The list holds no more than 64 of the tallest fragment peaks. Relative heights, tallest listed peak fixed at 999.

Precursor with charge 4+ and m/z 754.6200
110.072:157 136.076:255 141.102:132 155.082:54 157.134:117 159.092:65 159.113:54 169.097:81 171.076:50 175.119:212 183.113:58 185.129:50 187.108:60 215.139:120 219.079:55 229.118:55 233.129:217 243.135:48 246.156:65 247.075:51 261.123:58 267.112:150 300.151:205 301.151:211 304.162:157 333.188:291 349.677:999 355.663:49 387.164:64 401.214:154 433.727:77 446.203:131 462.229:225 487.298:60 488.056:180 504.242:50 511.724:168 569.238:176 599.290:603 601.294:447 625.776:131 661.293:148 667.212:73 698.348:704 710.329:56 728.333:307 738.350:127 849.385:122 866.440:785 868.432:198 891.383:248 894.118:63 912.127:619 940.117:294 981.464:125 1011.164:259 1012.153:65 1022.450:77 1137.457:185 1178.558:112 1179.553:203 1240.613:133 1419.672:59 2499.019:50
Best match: LEWLQ[+0.9840]QHGGEPAAGPYLSVDPAPPAEER
Confidence: low, 45%
Not ruled out: LEWLQQ[+0.9840]HGGEPAAGPYLSVDPAPPAEER [low, 40%]; LEWLQQHGGEPAAGPYLSVDPAPPAEER at M+1 [very low, 5%]
Protein match: Deoxyhypusine hydroxylase (DOHH, Q9BU89); Residues: 129-156; Organism: Homo sapiens
Annotation under the best match:
y1: 175.119
y2: 304.162
y4: 504.242
y5: 601.294
y5 2+: 301.151
y6: 698.348
y6 2+: 349.677
y8: 866.440
y8 2+: 433.727
y9: 981.464
b2: 243.135
b10: 1179.553
b14 2+: 738.350
a2: 215.139
a3: 401.214
int. PA-CO: 141.102
int. GP: 155.082
int. SV-CO: 159.113
int. PA: 169.097
int. SV: 187.108
int. PY-CO: 233.129
int. PY: 261.123
H immonium: 110.072
Y immonium: 136.076
W immonium: 159.092

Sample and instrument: Sample species: Homo sapiens. The protease used was trypsin. For these spectra the fragmentation method was HCD.